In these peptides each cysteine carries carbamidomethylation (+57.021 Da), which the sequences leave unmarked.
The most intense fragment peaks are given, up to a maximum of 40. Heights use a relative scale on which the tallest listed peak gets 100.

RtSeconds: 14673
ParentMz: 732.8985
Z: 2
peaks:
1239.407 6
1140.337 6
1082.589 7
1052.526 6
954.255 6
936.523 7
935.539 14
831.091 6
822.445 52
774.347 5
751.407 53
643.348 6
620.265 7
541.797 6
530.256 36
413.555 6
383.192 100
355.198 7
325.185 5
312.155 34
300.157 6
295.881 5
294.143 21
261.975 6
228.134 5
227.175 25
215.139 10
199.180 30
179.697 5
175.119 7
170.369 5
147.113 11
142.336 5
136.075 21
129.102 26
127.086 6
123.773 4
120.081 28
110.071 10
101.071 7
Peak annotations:
* 147.113 = y1
* 751.407 = y6
* 822.445 = y7
* 935.539 = y8
* 1082.589 = y9
* 541.797 = y9^2
* 312.155 = b3
* 383.192 = b4
* 530.256 = b5
* 643.348 = b6
* 129.102 = y1-H2O
* 294.143 = b3-H2O
* 355.198 = a4
* 101.071 = immonium Q
* 110.071 = immonium H
* 120.081 = immonium F
Candidate: [Gln->pyro-Glu]-QTVAFIAPLEHQK
Est. probability: 99%
PTMs: cyclisation to pyroglutamate on the N-terminus
Mass error: +3.5 ppm
Share of listed intensity explained: 68%
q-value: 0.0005
Measured neutral mass: 1463.782 Da
Stretches of unproven order: Q1-V3, P8-Q12

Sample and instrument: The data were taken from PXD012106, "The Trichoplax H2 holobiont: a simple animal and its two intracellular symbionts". The material is from Trichoplax sp. H2. Enzyme used for proteolysis: trypsin. The instrument in this experiment was Q Exactive; ions were fragmented by HCD.